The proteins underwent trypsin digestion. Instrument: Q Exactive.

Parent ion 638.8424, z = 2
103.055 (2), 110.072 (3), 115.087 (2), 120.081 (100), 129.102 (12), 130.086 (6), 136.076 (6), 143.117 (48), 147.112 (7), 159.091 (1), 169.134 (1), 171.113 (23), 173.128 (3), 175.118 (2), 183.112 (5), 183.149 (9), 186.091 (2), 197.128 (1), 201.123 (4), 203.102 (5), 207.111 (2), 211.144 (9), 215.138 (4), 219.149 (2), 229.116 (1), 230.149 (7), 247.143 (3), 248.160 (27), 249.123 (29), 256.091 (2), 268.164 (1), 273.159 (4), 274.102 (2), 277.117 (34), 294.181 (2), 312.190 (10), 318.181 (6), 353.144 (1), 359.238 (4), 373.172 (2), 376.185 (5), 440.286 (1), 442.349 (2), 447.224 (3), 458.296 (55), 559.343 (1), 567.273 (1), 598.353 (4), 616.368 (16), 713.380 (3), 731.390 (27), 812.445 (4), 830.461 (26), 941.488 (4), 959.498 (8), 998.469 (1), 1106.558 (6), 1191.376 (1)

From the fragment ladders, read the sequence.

The uncharged mass of the precursor at m/z 638.8424 (2+) is 1275.670 Da.

y ladder as read from the C-terminus, with water plus a proton (19.018) as the base:
y1 147.112: +128.094 = K
y2 248.160: +101.048 = T
y4 458.296: +210.136 = a gap that may be L/I + P (this step gives no order)
y5 559.343: +101.047 = T
y6 616.368: +57.025 = G
y7 731.390: +115.022 = D
y8 830.461: +99.071 = V
y9 959.498: +129.037 = E
y10 1106.558: +147.060 = F
Remaining mass between the last y ion and MH+: 170.12 = a gap that may be A + V, or G + L/I (this step gives no order)

b fragments, read from the N-terminus, starting with one proton (1.007):
b2 171.113: +170.106 = a gap that may be A + V, or G + L/I (this step gives no order)
b3 318.181: +147.068 = F
b4 447.224: +129.043 = E

Putting the steps together: [170.106 Da]FEVDGT[210.136 Da]TK. This is not a full sequence.

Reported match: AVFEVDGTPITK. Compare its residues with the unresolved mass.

Gap 170.106 -> AV (170.106)
Gap 210.136 -> PI (210.137)
Total: 1275.671 Da calculated, 1275.670 Da from the precursor.

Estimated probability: 99%
Ions assigned: 120.081 -> Imm-F | 129.102 -> y1-H2O | 130.086 -> y1-NH3 | 143.117 -> a2 | 147.112 -> y1 | 171.113 -> b2 | 183.149 -> internal PI-CO | 197.128 -> internal IT-H2O | 201.123 -> internal EV-CO | 211.144 -> internal PI | 215.138 -> internal IT | 219.149 -> internal VF-CO | 229.116 -> internal EV | 230.149 -> y2-H2O | 247.143 -> internal VF | 248.160 -> y2 | 249.123 -> internal FE-CO | 256.091 -> internal DGT-H2O | 274.102 -> internal DGT | 277.117 -> internal FE | 294.181 -> internal TPI-H2O | 312.190 -> internal TPI | 318.181 -> b3 | 373.172 -> internal VDGT | 376.185 -> internal VFE | 440.286 -> y4-H2O | 447.224 -> b4 | 458.296 -> y4 | 559.343 -> y5 | 598.353 -> y6-H2O | 616.368 -> y6 | 713.380 -> y7-H2O | 731.390 -> y7 | 812.445 -> y8-H2O | 830.461 -> y8 | 941.488 -> y9-H2O | 959.498 -> y9 | 1106.558 -> y10